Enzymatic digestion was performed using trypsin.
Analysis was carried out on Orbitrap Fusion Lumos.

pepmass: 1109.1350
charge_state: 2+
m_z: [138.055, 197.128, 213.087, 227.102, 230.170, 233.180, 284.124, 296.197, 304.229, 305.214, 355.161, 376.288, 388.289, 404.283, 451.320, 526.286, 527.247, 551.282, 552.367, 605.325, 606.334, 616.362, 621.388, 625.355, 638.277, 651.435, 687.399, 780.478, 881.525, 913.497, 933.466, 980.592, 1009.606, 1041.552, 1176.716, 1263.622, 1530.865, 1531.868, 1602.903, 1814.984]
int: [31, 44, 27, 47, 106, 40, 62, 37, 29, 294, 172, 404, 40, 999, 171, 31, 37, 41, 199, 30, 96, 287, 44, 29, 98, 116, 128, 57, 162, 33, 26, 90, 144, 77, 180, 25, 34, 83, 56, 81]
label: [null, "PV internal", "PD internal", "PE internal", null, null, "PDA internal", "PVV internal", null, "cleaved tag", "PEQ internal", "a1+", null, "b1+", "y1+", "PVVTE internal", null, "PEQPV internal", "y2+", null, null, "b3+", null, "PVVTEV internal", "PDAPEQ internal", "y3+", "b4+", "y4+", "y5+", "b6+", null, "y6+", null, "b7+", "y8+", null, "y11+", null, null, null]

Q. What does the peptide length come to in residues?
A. Residues: 15.

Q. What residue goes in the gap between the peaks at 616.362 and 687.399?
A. Peak-to-peak difference 71.037; matches alanine (A), residue mass 71.037.

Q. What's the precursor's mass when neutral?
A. 2216.255 Da, where the mass equals 2 times (m/z − 1.00728).

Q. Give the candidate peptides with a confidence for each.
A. {"[TMTpro]-VPDAPEQPVVTEVTK[TMTpro]": "firm, 99%"}

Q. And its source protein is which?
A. Titin (Ttn, A2ASS6), residues 18800 to 18814.

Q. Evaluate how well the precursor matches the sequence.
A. theoretical_mz=1109.1347; error=+0.2 ppm.

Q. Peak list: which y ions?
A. y1, y2, y3, y4, y5, y6, y8 and y11.